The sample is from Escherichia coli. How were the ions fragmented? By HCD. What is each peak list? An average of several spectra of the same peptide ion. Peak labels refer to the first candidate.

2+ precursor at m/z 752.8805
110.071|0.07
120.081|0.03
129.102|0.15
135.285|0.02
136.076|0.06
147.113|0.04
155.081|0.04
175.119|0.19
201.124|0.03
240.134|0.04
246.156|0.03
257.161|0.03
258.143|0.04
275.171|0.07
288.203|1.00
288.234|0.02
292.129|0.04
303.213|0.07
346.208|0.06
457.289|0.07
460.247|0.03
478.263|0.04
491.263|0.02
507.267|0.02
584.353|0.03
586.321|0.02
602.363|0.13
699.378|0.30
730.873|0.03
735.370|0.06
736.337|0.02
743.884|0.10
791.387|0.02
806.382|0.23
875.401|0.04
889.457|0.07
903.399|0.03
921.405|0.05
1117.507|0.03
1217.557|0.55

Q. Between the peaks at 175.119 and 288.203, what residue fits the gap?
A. Here the gap is 113.084, a match for leucine or isoleucine (L/I) with its residue mass of 113.084.

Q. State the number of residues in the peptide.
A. Residue count: 14.

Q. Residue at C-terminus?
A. R, arginine.

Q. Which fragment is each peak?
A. y_1 (175.119); y_2 (288.203); y_4 (460.247); y_7 (806.382); y_8 (921.405); b_2 (201.124); b_3 (258.143); b_6 (584.353); b_7 (699.378); b_12 (1217.557); y_8-H2O (903.399); y_10-NH3 (1117.507); b_3-H2O (240.134); parent-H2O²⁺ (743.884)

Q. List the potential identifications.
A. {"VTGIGRN[+0.9840]SMQGDIR": "firm, 99%"}

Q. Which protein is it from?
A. 3-phosphoshikimate 1-carboxyvinyltransferase (aroA, P0A6D3), residues 262 to 275.

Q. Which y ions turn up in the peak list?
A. y1, y2, y4, y7 and y8.

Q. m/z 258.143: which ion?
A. You are looking at b_3 at m/z 258.143, which corresponds to the first 3 residues (VTG), charge 1+.

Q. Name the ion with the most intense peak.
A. The peak at m/z 288.203 is assigned to y_2, which represents the last 2 residues (IR), charge 1+.